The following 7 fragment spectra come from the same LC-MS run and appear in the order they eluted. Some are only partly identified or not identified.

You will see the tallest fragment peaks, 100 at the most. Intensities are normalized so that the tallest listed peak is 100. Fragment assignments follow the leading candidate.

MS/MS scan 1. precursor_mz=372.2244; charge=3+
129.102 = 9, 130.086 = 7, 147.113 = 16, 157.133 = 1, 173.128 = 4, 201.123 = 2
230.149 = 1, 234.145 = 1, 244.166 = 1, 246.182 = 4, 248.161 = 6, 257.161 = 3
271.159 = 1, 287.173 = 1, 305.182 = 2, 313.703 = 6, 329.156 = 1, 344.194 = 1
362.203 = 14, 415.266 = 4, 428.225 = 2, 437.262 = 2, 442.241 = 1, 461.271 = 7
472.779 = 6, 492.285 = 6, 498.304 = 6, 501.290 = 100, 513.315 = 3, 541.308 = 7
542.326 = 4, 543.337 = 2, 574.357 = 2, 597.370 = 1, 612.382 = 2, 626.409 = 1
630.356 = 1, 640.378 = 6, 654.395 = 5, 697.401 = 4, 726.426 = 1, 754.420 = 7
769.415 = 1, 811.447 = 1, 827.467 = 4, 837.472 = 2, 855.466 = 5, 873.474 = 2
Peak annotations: 147.113 is y1, 248.161 is y2, 305.182 is y3, 362.203 is y4, 461.271 is y5, 574.357 is y6, 415.266 is y8 2+, 472.779 is y9 2+, 501.290 is y10 2+, 442.241 is b4, 541.308 is b5, 271.159 is b5 2+, 654.395 is b6, 129.102 is y1-H2O, 130.086 is y1-NH3, 230.149 is y2-H2O, 287.173 is y3-H2O, 344.194 is y4-H2O, 492.285 is y10-H2O 2+, 513.315 is a5, 329.156 is internal-GDR, 428.225 is internal-GDRV
Possible identities:
* IGDRVLVGGTK [0.70]
* LGDRVLVGGTK [0.30]
These differ only by I and L, which have the same mass.
Measured neutral mass: 1113.651 Da

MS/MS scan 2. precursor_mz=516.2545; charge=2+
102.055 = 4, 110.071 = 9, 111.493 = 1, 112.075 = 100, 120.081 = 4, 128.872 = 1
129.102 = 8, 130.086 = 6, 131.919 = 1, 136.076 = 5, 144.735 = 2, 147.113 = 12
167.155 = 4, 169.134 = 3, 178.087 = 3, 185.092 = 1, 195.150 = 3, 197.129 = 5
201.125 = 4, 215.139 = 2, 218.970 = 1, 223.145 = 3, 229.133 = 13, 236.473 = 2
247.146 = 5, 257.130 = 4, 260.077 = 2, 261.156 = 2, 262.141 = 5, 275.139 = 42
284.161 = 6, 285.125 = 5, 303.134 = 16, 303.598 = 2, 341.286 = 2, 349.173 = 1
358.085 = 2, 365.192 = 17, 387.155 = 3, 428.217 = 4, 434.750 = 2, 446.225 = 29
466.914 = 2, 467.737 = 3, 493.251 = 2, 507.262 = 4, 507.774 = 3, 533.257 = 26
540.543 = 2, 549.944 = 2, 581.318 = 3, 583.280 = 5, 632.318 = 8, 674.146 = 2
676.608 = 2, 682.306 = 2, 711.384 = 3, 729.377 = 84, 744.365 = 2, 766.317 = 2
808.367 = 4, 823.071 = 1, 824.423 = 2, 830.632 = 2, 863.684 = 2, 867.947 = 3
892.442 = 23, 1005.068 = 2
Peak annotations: 147.113 is y1, 262.141 is y2, 349.173 is y3, 446.225 is y4, 533.257 is y5, 729.377 is y7, 365.192 is y7 2+, 892.442 is y8, 303.134 is b2, 129.102 is y1-H2O, 130.086 is y1-NH3, 428.217 is y4-H2O, 285.125 is b2-H2O, 112.075 is a1, 275.139 is a2, 169.134 is internal-PV-CO, 185.092 is internal-SP, 197.129 is internal-PV, 284.161 is internal-PVS, 136.076 is immonium Y
Possible identities:
* [+42.0106]-PYPVSPSDK [0.99]
Modifications: acetylation on the N-terminus | Calculated monoisotopic mass: 1030.4971 Da | Share of listed intensity explained: 75% | Measured neutral mass: 1030.494 Da

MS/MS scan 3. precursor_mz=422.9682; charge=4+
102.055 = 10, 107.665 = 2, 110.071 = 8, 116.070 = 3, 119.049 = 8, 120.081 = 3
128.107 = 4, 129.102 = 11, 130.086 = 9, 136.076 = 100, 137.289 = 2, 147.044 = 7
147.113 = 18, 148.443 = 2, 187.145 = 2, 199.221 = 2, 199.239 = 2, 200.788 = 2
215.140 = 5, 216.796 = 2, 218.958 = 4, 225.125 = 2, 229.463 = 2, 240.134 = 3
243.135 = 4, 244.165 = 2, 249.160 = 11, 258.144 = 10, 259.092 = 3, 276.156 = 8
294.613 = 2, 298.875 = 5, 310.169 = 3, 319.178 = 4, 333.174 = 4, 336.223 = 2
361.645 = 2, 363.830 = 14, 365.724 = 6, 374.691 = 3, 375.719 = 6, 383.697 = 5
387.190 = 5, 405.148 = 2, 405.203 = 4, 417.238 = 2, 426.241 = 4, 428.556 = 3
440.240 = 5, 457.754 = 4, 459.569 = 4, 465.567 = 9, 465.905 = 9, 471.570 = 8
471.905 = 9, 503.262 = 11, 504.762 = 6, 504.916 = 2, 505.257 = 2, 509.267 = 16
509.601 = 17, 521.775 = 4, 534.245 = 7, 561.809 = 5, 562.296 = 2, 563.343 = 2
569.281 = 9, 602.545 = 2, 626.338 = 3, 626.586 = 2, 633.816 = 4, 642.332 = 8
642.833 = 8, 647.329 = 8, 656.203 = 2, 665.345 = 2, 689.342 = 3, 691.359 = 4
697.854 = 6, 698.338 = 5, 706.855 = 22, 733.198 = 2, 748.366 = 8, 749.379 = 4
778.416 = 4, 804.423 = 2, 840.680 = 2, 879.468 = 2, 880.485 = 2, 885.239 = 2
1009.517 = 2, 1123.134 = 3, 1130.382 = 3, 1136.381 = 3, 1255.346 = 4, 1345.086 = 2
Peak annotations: 147.113 is y1, 276.156 is y2, 405.203 is y3, 534.245 is y4, 647.329 is y5, 748.366 is y6, 374.691 is y6 2+, 642.332 is y10 2+, 428.556 is y10 3+, 706.855 is y11 2+, 471.570 is y11 3+, 509.267 is y12 3+, 804.423 is b6, 521.775 is b8 2+, 642.833 is b10 2+, 471.905 is b11 3+, 129.102 is y1-H2O, 130.086 is y1-NH3, 258.144 is y2-H2O, 387.190 is y3-H2O, 697.854 is y11-H2O 2+, 698.338 is b11-H2O 2+, 249.160 is a2, 187.145 is internal-TL-CO, 215.140 is internal-TL, 225.125 is internal-IE-H2O, 243.135 is internal-IE, 259.092 is internal-EE, 102.055 is immonium E, 110.071 is immonium H, 136.076 is immonium Y, 509.601 is y12 3+ M+1
Possible identities:
* YIEERLHTLEEEK [0.99]
Modifications: none | Calculated monoisotopic mass: 1687.8417 Da | Share of listed intensity explained: 59% | Measured neutral mass: 1687.844 Da

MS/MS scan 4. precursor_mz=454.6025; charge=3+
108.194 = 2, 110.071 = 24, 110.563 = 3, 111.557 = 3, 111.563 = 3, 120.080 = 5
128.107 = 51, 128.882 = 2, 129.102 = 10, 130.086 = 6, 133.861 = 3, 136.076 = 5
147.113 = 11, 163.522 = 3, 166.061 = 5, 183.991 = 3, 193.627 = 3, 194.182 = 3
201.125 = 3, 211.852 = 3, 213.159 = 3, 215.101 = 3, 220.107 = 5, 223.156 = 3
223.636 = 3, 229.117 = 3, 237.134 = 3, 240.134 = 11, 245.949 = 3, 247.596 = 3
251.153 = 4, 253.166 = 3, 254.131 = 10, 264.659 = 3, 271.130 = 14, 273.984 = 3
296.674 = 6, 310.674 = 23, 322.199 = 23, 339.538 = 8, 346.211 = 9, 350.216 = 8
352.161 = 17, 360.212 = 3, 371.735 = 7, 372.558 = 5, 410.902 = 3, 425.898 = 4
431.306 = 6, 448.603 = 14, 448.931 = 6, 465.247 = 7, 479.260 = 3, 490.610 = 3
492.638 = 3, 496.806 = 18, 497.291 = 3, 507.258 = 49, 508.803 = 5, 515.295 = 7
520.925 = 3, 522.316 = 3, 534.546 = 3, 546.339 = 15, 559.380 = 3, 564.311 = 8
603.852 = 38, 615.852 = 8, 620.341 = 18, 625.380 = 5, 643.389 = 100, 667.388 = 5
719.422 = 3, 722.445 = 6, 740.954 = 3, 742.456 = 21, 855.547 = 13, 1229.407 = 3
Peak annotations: 147.113 is y1, 431.306 is y3, 546.339 is y4, 643.389 is y5, 322.199 is y5 2+, 742.456 is y6, 371.735 is y6 2+, 855.547 is y7, 496.806 is y8 2+, 603.852 is y10 2+, 271.130 is b2, 507.258 is b4, 254.131 is b4 2+, 620.341 is b5, 310.674 is b5 2+, 719.422 is b6, 360.212 is b6 2+, 129.102 is y1-H2O, 130.086 is y1-NH3, 625.380 is y5-H2O, 128.107 is a1, 479.260 is a4, 448.603 is prec-H2O 3+, 448.931 is prec-NH3 3+, 213.159 is internal-LV, 215.101 is internal-DV, 223.156 is internal-HL-CO, 237.134 is internal-VH, 251.153 is internal-HL, 352.161 is internal-DVH, 465.247 is internal-DVHL, 110.071 is immonium H
Possible identities:
* [+42.0106]-IDVHLVPDRKK [0.99]
Modifications: acetylation on the N-terminus | Calculated monoisotopic mass: 1360.7827 Da | Share of listed intensity explained: 73% | Measured neutral mass: 1360.786 Da

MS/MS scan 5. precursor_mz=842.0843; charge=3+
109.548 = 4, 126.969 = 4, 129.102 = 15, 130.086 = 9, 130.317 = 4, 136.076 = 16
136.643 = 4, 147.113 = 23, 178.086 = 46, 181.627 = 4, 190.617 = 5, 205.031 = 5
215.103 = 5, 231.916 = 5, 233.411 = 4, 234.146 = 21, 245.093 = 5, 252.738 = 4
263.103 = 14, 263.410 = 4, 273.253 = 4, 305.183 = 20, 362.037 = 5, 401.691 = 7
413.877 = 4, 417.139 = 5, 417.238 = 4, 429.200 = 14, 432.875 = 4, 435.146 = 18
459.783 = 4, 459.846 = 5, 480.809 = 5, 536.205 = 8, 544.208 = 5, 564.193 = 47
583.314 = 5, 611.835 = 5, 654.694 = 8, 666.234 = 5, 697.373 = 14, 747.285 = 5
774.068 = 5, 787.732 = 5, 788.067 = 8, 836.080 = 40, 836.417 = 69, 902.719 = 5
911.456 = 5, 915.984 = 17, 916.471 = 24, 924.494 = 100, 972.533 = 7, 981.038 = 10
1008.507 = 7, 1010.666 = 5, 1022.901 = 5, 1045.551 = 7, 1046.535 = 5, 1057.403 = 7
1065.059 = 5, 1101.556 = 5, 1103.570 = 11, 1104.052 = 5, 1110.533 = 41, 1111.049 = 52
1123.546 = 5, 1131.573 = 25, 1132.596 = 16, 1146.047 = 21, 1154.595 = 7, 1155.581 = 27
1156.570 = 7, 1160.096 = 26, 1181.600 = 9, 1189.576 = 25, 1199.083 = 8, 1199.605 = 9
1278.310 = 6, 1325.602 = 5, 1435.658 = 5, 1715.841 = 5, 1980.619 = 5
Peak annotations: 147.113 is y1, 234.146 is y2, 305.183 is y3, 924.494 is y17 2+, 981.038 is y18 2+, 1045.551 is y19 2+, 1131.573 is y21 2+, 1160.096 is y22 2+, 263.103 is b2, 435.146 is b4, 564.193 is b5, 1110.533 is b20 2+, 1146.047 is b21 2+, 1189.576 is b22 2+, 129.102 is y1-H2O, 130.086 is y1-NH3, 915.984 is y17-NH3 2+, 972.533 is y18-NH3 2+, 245.093 is b2-H2O, 417.139 is b4-H2O, 916.471 is b16-H2O 2+, 1101.556 is b20-H2O 2+, 178.086 is a1, 836.080 is prec-H2O 3+, 836.417 is prec-NH3 3+, 136.076 is immonium Y
Possible identities:
* [+42.0106]-YGGDEIPFSPYRVRAVPTGDASK [0.90]
Modifications: acetylation on the N-terminus | Calculated monoisotopic mass: 2523.2394 Da | Share of listed intensity explained: 61% | Measured neutral mass: 2523.231 Da

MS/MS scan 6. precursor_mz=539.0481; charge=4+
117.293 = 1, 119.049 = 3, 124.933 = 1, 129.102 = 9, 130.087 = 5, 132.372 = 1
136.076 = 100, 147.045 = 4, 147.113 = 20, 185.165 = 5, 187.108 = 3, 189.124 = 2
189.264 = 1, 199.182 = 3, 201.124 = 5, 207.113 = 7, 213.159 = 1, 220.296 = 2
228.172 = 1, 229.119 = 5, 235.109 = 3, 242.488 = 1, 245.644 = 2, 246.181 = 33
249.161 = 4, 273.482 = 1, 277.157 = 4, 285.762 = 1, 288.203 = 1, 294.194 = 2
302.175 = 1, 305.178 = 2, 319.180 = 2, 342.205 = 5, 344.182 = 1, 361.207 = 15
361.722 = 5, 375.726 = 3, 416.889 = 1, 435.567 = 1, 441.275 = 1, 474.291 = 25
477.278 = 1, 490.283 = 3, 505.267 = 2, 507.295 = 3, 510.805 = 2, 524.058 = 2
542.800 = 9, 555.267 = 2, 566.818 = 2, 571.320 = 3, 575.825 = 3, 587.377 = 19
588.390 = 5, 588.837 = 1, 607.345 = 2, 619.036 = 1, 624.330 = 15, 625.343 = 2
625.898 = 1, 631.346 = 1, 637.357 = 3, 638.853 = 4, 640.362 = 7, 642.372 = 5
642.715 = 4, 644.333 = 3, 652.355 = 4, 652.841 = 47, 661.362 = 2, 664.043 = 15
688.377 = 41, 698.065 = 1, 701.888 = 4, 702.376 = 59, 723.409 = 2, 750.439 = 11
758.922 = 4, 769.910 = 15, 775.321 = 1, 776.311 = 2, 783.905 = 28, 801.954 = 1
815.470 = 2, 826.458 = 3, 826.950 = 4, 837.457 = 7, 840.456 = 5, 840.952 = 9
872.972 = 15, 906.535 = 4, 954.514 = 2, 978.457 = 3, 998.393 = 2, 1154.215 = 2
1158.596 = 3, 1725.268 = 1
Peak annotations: 147.113 is y1, 246.181 is y2, 361.207 is y3, 474.291 is y4, 587.377 is y5, 294.194 is y5 2+, 375.726 is y6 2+, 906.535 is y8, 758.922 is y13 2+, 607.345 is y15 3+, 640.362 is y16 3+, 664.043 is y17 3+, 235.109 is b2, 490.283 is b4, 245.644 is b4 2+, 637.357 is b5, 319.180 is b5 2+, 750.439 is b6, 566.818 is b9 2+, 624.330 is b10 2+, 652.841 is b11 2+, 435.567 is b11 3+, 702.376 is b12 2+, 783.905 is b13 2+, 840.456 is b14 2+, 954.514 is b16 2+, 129.102 is y1-H2O, 130.087 is y1-NH3, 228.172 is y2-H2O, 344.182 is y3-NH3, 644.333 is b11-NH3 2+, 207.113 is a2, 201.124 is internal-ID-CO, 229.119 is internal-ID, 249.161 is internal-YL-CO, 277.157 is internal-YL, 342.205 is internal-LID, 441.275 is internal-LIDV, 505.267 is internal-YLID, 136.076 is immonium Y, 840.952 is b14 2+ M+1
Possible identities:
* YAVRFIPREN[+0.9840]GVYLIDVK [0.99]
Modifications: deamidation on N10 | Calculated monoisotopic mass: 2152.1681 Da | Share of listed intensity explained: 70% | Measured neutral mass: 2152.163 Da

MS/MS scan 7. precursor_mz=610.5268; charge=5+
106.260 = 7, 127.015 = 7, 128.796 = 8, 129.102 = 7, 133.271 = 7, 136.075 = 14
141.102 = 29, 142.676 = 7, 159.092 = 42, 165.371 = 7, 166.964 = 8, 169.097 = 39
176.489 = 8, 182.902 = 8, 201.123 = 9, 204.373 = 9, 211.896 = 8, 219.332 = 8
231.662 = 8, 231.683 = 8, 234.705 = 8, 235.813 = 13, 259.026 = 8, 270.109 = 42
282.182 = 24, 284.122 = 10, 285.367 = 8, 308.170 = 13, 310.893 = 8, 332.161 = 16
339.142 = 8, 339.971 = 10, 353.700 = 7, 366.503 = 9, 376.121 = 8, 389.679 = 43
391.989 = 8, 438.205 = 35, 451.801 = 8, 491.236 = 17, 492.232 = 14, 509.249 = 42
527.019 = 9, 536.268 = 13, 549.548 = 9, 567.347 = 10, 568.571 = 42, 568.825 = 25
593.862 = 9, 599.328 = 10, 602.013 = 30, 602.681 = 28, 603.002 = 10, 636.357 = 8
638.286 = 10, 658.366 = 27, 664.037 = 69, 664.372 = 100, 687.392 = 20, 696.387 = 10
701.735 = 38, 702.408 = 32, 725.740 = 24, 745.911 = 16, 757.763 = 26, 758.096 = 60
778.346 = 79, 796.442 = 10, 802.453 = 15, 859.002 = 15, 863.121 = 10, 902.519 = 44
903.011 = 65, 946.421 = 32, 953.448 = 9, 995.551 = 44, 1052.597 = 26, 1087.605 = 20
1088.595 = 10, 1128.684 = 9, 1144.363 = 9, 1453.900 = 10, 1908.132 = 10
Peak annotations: 687.392 is y6, 702.408 is y12 2+, 745.911 is y13 2+, 802.453 is y14 2+, 859.002 is y15 2+, 902.519 is y16 2+, 602.013 is y16 3+, 995.551 is y17 2+, 664.037 is y17 3+, 701.735 is y18 3+, 1087.605 is y19 2+, 757.763 is y20 3+, 308.170 is b3, 509.249 is b5, 332.161 is b7 2+, 778.346 is b8, 389.679 is b8 2+, 438.205 is b9 2+, 946.421 is b10, 129.102 is y1-H2O, 201.123 is y2-NH3, 599.328 is y5-NH3, 491.236 is b5-H2O, 141.102 is internal-PA-CO, 169.097 is internal-PA, 270.109 is internal-PGD, 282.182 is internal-PAL, 284.122 is internal-DPA, 339.142 is internal-HSN, 136.075 is immonium Y, 159.092 is immonium W, 664.372 is y17 3+ M+1, 758.096 is y20 3+ M+1
Possible identities:
* AVHSNPGDPALWSLLSRVVAQYAQRNAK [0.90]
Modifications: none | Calculated monoisotopic mass: 3047.6053 Da | Share of listed intensity explained: 63% | Measured neutral mass: 3047.598 Da

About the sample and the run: The sample derives from Homo sapiens. Digestion of the proteins employed trypsin. Fragmentation = HCD.